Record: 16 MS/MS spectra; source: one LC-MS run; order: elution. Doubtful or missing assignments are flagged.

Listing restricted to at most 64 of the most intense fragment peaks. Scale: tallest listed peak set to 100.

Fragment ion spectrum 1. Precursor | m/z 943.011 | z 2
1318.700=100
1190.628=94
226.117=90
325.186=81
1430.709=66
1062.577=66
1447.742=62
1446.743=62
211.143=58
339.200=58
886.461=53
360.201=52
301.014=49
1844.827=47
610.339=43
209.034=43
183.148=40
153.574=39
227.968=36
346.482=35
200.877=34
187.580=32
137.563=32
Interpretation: LPQVQGAGAGPGQIHIANR as its M+1 isotope (strong, 90%)
Modifications: none; Residues the ladder does not order: L1-P2, G6-A7, G8-A9, G10-I14, H15-I16, A17-R19
Annotation:
360.201,y3
610.339,y5
1062.577,y10
1190.628,y12
1318.700,y14
1446.743,y15
211.143,b2
339.200,b3
183.148,a2
226.117,internal-PQ
325.186,internal-PQV
1447.742,y15 13C

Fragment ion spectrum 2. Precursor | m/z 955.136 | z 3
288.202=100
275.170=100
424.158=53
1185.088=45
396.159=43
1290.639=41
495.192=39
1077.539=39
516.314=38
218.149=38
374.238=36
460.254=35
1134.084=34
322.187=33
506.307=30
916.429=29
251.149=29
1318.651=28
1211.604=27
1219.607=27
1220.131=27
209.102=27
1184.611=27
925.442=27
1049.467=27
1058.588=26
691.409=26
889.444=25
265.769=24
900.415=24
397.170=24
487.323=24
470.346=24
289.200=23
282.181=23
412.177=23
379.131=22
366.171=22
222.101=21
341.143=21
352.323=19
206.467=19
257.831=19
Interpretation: NDGHATINGLRVDDWNASSFGFLVGAK as its M+2 isotope (weak, 60%); NDGHATIN[Deamidated]GLRVDDWNASSFGFLVGAK as its M+1 isotope (very weak, 20%); NDGHATINGLRVDDWN[Deamidated]ASSFGFLVGAK as its M+1 isotope (very weak, 10%)
Annotation, assuming the first:
218.149,y2
275.170,y3
374.238,y4
487.323,y5
691.409,y7
1219.607,y23²⁺
424.158,b4
495.192,b5
916.429,b17-H2O²⁺
396.159,a4

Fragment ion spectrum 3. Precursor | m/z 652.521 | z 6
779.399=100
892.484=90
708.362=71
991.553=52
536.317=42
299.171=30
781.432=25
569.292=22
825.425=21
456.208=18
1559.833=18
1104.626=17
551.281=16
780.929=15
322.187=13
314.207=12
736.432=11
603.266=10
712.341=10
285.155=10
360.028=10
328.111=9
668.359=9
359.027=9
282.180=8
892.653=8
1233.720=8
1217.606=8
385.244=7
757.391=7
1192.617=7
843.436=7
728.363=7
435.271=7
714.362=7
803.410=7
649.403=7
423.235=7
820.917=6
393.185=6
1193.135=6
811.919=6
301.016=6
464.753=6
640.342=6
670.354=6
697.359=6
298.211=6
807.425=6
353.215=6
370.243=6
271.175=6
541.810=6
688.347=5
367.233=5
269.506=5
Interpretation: IGQVSLIALHTPGHTPGSVSFHLPDDKLVLAGDTLFR as its M+1 isotope (strong, 90%)
Modifications: none; Residues the ladder does not order: I1-Q3, V4-T15, P16-L23, P24-K27, G32-D33, F36-R37
Annotation:
322.187,y2
435.271,y3
536.317,y4
708.362,y6
779.399,y7
892.484,y8
991.553,y9
1104.626,y10
1559.833,y14
1192.617,y22²⁺
299.171,b3
271.175,a3
285.155,internal-GQV
298.211,internal-LIA
314.207,internal-SLI
328.111,internal-PDD
385.244,internal-SLIA
393.185,internal-HTPG
423.235,internal-ALHT
456.208,internal-PDDK
569.292,internal-PDDKL
668.359,internal-PDDKLV

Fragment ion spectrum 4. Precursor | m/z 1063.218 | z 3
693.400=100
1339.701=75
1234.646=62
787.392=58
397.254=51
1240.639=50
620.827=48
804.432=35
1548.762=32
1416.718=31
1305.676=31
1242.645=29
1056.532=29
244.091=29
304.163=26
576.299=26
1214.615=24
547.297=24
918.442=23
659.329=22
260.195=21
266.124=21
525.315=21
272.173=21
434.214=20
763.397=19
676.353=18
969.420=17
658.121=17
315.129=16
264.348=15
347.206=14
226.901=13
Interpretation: GVFAFHQPATLAVWLDQAGLNEQPAQHLK as its M+1 isotope (very strong, 99%)
Modifications: none; Residues the ladder does not order: G1-F3, A4-H6, P8-T10, L11-A12, D16-Q17, G19-Q23, P24-A25, L28-K29
Annotation:
260.195,y2
397.254,y3
525.315,y4
693.400,y6
347.206,y6²⁺
1234.646,y11
1305.676,y12
1548.762,y14
304.163,b3
659.329,b6
787.392,b7
1056.532,b10
1240.639,b12
620.827,b12²⁺
1339.701,b13
763.397,b14²⁺
804.432,y7-NH3
1416.718,y13-NH3
434.214,b8-NH3²⁺
576.299,b11-H2O²⁺
244.091,internal-DQ
266.124,internal-HQ
315.129,internal-DQA
547.297,internal-PAQHL

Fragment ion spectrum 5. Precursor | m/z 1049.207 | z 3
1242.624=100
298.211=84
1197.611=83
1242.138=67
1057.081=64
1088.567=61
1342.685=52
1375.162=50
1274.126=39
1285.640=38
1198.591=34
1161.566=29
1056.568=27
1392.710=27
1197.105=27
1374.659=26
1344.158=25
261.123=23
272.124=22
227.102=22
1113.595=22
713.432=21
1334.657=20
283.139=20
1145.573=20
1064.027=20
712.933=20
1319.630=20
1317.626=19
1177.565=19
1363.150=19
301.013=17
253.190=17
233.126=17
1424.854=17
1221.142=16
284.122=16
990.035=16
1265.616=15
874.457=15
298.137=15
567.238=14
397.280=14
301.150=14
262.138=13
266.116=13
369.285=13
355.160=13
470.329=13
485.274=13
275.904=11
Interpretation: AIIVNSPC[Carbamidomethyl]NPTGAM[Oxidation]YDRPTLEAIATLALR as its M+1 isotope (weak, 55%)
Annotation:
1424.854,y13
712.933,y13²⁺
1088.567,y20²⁺
1145.573,y21²⁺
1274.126,y23²⁺
1317.626,y24²⁺
1374.659,y25²⁺
298.211,b3
397.280,b4
1056.568,y20-CH4SO²⁺
1113.595,y21-CH4SO²⁺
1242.138,y23-CH4SO²⁺
1265.616,y23-NH3²⁺
1285.640,y24-CH4SO²⁺
369.285,a4
713.432,y13²⁺ 13C
1375.162,y25²⁺ 13C

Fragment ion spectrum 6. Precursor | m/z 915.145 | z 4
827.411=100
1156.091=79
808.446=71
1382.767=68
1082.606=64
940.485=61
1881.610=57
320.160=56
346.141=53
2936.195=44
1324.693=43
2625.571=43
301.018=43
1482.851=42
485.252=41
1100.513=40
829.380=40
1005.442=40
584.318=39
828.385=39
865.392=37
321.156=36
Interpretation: ASTQSFWPVSHRDDDFWVC[Carbamidomethyl]M[Oxidation]SC[Carbamidomethyl]LNEVFYR as its M+2 isotope (weak, 50%)
Annotation:
485.252,y3
584.318,y4
827.411,y6
940.485,y7
1100.513,y8
865.392,b15²⁺
321.156,y2-NH3

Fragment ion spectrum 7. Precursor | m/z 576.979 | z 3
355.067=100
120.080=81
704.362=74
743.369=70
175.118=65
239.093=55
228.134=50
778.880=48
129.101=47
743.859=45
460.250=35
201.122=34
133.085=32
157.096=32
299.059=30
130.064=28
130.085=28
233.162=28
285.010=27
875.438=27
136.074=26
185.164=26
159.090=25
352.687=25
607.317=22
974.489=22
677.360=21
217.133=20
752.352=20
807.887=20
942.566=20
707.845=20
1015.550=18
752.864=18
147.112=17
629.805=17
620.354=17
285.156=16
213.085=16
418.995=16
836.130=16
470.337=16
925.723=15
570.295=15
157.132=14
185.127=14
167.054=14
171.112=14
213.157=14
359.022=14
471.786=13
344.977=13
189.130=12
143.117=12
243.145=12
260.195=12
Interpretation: VGQWVLAVGNPFGLDR as its M+1 isotope (very strong, 99%)
Modifications: none; Residues the ladder does not order: V1-G2, W4-V5, L6-A7, G9-N10, G13-D15
Annotation:
175.118,y1
460.250,y4
607.317,y5
704.362,y6
352.687,y6²⁺
875.438,y8
974.489,y9
157.096,b2
285.156,b3
570.295,b5
620.354,y12-H2O²⁺
129.101,a2
228.134,internal-AVG
120.080,imm. F
159.090,imm. W

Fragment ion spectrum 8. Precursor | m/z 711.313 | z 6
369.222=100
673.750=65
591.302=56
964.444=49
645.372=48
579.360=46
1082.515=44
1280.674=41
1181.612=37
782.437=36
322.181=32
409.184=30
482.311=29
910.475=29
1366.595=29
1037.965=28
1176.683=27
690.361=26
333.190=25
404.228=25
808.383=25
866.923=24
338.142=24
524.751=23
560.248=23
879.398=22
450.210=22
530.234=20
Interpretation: ANC[Carbamidomethyl]TLPGAATGC[Carbamidomethyl]STAN[Deamidated]TFENFFPTNHIHMGYMDVQAWK as its M+2 isotope (very weak, 25%); ANC[Carbamidomethyl]TLPGAATGC[Carbamidomethyl]STANTFEN[Deamidated]FFPTNHIHMGYMDVQAWK as its M+2 isotope (very weak, 25%)
Annotation, assuming the first:
333.190,y2
404.228,y3
808.383,y13²⁺
964.444,y16²⁺
1037.965,y17²⁺
560.248,b5

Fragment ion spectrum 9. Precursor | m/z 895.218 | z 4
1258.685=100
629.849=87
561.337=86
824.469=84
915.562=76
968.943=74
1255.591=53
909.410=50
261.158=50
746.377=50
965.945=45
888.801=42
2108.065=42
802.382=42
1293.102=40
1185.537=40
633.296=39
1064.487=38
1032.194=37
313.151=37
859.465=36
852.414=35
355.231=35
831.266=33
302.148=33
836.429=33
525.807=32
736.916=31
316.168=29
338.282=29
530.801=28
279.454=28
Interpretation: ILQEGGNMAEAVEHLTVAVQLDPTHVASHLALGR as its M+1 isotope (weak, 60%)
Annotation:
824.469,y8
530.801,y10²⁺
1258.685,y12
629.849,y12²⁺
355.231,b3

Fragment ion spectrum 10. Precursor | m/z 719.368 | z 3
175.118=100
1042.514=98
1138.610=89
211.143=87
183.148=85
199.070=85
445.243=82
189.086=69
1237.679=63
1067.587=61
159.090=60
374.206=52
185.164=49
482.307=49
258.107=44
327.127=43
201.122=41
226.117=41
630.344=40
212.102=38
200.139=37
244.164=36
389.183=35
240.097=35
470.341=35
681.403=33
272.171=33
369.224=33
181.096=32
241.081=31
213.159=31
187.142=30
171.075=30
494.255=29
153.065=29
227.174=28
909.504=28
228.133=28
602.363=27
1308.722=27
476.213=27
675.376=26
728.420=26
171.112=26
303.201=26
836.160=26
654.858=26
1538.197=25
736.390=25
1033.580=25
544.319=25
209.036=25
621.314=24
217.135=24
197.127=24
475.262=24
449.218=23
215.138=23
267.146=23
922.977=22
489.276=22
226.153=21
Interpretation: DTQEPLYAVASALDHQLGVK as its M+1 isotope (strong, 90%)
Modifications: none; Residues the ladder does not order: D1-L6, S11-A12, L13-D14, H15-L17, G18-K20
Annotation:
303.201,y3
681.403,y6
909.504,y8
1067.587,y10
1138.610,y11
1237.679,y12
1308.722,y13
654.858,y13²⁺
736.390,y14²⁺
199.070,b2-H2O
327.127,b3-H2O
189.086,a2
374.206,internal-PLY
445.243,internal-PLYA

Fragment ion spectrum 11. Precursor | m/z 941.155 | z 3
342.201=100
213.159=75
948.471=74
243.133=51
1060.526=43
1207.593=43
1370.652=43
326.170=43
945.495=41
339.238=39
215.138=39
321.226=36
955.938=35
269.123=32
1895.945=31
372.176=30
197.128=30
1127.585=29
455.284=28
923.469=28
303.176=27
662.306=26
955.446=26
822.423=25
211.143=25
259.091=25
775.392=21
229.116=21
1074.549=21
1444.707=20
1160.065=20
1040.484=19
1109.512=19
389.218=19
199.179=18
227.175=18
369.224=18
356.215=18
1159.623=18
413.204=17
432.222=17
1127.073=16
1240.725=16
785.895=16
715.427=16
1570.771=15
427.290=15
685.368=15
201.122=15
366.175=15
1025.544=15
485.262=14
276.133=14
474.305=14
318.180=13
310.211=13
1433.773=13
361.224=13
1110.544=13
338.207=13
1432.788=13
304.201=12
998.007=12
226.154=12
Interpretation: LVELIEEVPLDSIYFHTHSYFLR as its M+1 isotope (very strong, 99%)
Modifications: none; Residues the ladder does not order: L1-V2, I5-E7, P9-D11, S12-I13, S19-R23
Annotation:
685.368,y5
822.423,y6
923.469,y7
1060.526,y8
1207.593,y9
1370.652,y10
1570.771,y12
785.895,y12²⁺
1895.945,y15
948.471,y15²⁺
998.007,y16²⁺
213.159,b2
342.201,b3
455.284,b4
1432.788,b13-H2O
427.290,a4
310.211,internal-VPL
326.170,internal-EVP
338.207,internal-ELI-H2O
356.215,internal-ELI
372.176,internal-IEE
413.204,internal-PLDS
485.262,internal-ELIE

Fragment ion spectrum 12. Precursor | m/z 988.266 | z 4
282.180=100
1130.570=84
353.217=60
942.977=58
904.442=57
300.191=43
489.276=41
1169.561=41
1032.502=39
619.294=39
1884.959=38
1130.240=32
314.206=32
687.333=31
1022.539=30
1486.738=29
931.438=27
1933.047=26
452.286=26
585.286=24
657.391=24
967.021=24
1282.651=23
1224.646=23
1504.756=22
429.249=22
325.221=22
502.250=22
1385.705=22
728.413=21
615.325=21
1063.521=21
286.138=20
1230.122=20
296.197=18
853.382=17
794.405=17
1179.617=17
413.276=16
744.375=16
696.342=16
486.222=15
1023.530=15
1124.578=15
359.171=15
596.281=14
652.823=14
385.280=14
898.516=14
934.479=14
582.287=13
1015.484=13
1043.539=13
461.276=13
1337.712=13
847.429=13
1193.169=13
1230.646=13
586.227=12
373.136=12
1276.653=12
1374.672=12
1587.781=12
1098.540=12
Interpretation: VSLLFPPTWHPSQPYLSLPSLTGFLHQGGVSDVSQR as its M+2 isotope (strong, 90%)
Modifications: none; Residues the ladder does not order: V1-L3, P7-H10, P11-P14, Y15-L18, P19-S20, G23-F24, G29-D32, V33-R36
Annotation:
489.276,y4
847.429,y8
904.442,y9
1032.502,y10
1169.561,y11
585.286,y11²⁺
1282.651,y12
1486.738,y14
1587.781,y15
1884.959,y18
942.977,y18²⁺
1385.705,y26²⁺
1130.240,y31³⁺
300.191,b3
413.276,b4
657.391,b6
794.405,b14²⁺
1124.578,b20²⁺
1015.484,y10-NH3
934.479,y18-NH3²⁺
282.180,b3-H2O
1023.530,b18-H2O²⁺
385.280,a4
296.197,internal-SLL-H2O
314.206,internal-SLL
461.276,internal-SLLF
619.294,internal-PPTWH
1130.570,y31³⁺ 13C

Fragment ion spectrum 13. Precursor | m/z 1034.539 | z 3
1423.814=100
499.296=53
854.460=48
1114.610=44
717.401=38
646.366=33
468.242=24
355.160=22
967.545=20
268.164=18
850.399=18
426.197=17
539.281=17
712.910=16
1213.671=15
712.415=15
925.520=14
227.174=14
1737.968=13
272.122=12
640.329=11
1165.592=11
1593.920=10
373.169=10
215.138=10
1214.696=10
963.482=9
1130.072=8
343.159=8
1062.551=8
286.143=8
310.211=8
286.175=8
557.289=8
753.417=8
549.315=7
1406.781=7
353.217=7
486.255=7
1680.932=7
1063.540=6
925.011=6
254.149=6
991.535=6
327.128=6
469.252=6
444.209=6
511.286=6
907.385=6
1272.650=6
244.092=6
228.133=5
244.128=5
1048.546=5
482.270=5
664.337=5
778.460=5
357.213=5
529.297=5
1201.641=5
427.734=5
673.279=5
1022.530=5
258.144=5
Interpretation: ATIN[Deamidated]GVTIAYDDQGSGLPLVFLHAFPLNR as its M+1 isotope (strong, 90%)
Modifications: deamidation on N4; Residues the ladder does not order: A1-I3, N4-V6, T7-I8, D11-Q13, G16-L17, P18-L19, P26-R29
Annotation:
499.296,y4
646.366,y5
717.401,y6
854.460,y7
427.734,y7²⁺
967.545,y8
1114.610,y9
1213.671,y10
1423.814,y12
712.415,y12²⁺
1593.920,y14
1680.932,y15
1737.968,y16
1048.546,y19²⁺
1130.072,y20²⁺
1165.592,y21²⁺
1272.650,y23²⁺
286.175,b3
557.289,b6
482.270,y4-NH3
1406.781,y12-NH3
925.011,y17-NH3²⁺
268.164,b3-H2O
539.281,b6-H2O
640.329,b7-H2O
753.417,b8-H2O
529.297,a6
215.138,internal-TI
228.133,internal-LN
244.092,internal-DQ
258.144,internal-GVT
272.122,internal-N[Deamidated]GV
310.211,internal-PLV
373.169,internal-N[Deamidated]GVT
469.252,internal-FLHA
925.520,y17-NH3²⁺ 13C

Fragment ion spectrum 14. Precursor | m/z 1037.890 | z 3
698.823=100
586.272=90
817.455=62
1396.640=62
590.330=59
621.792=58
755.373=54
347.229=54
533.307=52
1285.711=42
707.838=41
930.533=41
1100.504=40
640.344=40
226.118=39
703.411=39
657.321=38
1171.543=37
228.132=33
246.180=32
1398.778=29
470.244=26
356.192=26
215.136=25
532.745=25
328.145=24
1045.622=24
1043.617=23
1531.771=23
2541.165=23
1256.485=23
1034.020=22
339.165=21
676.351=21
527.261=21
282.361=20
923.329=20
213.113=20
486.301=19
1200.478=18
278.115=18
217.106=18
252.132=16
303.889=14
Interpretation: IPMGAGLGGGSSDAAATILALNQLLNLGWTVK as its M+2 isotope (strong, 85%)
Modifications: none; Residues the ladder does not order: I1-A5, G8-D13, A15-L21, N22-Q23, V31-K32
Annotation:
246.180,y2
347.229,y3
533.307,y4
590.330,y5
703.411,y6
817.455,y7
930.533,y8
1043.617,y9
1285.711,y11
470.244,b5
527.261,b6
640.344,b7
1100.504,b13
1171.543,b14
1396.640,b17-H2O
228.132,internal-LN
356.192,internal-LNQ

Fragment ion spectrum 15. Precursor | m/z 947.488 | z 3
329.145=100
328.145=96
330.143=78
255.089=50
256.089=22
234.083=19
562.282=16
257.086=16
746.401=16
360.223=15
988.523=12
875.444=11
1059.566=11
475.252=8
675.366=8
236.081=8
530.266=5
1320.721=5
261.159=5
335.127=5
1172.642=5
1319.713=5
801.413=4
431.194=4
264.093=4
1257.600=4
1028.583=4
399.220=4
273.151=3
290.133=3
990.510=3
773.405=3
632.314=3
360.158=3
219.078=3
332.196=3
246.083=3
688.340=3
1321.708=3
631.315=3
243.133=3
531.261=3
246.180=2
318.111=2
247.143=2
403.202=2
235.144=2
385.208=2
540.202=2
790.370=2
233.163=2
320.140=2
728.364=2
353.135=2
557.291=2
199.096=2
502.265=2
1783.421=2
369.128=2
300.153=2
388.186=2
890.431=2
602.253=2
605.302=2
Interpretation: LMDAVTGLSGSGPAYVFLAIEALSDGGVK as its M+2 isotope (very strong, 99%)
Modifications: none; Residues the ladder does not order: L1-D3, S9-A14, Y15-V16, V28-K29
Annotation:
246.180,y2
360.223,y4
475.252,y5
562.282,y6
675.366,y7
746.401,y8
875.444,y9
988.523,y10
1059.566,y11
1172.642,y12
1319.713,y13
360.158,b3
431.194,b4
530.266,b5
631.315,b6
688.340,b7
801.413,b8
1257.600,b14
403.202,a4
502.265,a5
318.111,internal-MDA
329.145,internal-DGGV
332.196,internal-FLA
385.208,internal-AIEA
632.314,b6 13C
1320.721,y13 13C

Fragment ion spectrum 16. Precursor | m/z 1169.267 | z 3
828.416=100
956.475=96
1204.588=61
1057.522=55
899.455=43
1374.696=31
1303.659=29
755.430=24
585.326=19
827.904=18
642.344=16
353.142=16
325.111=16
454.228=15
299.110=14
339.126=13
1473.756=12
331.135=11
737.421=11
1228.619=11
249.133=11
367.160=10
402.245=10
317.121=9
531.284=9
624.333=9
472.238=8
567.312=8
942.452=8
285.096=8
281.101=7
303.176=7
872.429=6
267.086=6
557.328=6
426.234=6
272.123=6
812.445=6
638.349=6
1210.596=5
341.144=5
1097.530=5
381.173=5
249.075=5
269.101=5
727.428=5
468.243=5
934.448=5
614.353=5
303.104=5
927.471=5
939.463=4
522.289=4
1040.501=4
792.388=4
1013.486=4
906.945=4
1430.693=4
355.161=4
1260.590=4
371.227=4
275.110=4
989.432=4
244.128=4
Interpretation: DGVSLLGIGDM[Oxidation]GIGNTTAASALVAVFTGAPAEEVAGR as its M+2 isotope (strong, 85%)
Modifications: oxidation on M11; Residues the ladder does not order: D1-V3, S4-L5, M11-L22, P30-E32, A35-R37
Annotation:
303.176,y3
402.245,y4
531.284,y5
828.416,y8
899.455,y9
956.475,y10
1057.522,y11
1204.588,y12
1303.659,y13
1374.696,y14
1473.756,y15
272.123,b3
472.238,b5
585.326,b6
642.344,b7
755.430,b8
812.445,b9
927.471,b10
1040.501,y11-NH3
341.144,b4-H2O
454.228,b5-H2O
567.312,b6-H2O
624.333,b7-H2O
737.421,b8-H2O
244.128,a3
557.328,a6
727.428,a8
371.227,internal-SLLG

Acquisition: Derived from Nitrospira moscoviensis. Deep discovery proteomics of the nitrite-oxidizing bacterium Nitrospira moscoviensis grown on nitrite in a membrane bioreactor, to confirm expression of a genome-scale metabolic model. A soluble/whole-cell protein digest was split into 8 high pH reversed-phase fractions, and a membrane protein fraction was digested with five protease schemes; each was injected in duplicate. Experimental condition: run type: fraction series; strain: M-1; genome: NZ_CP011801.1; material: cells; medium: NOB mineral salts medium with nitrite; setting: membrane bioreactor, steady state; extract: soluble protein fraction, high pH reversed-phase fractionated; fraction: high pH fraction 8. Digestion was done with trypsin. For these measurements the instrument was Q Exactive.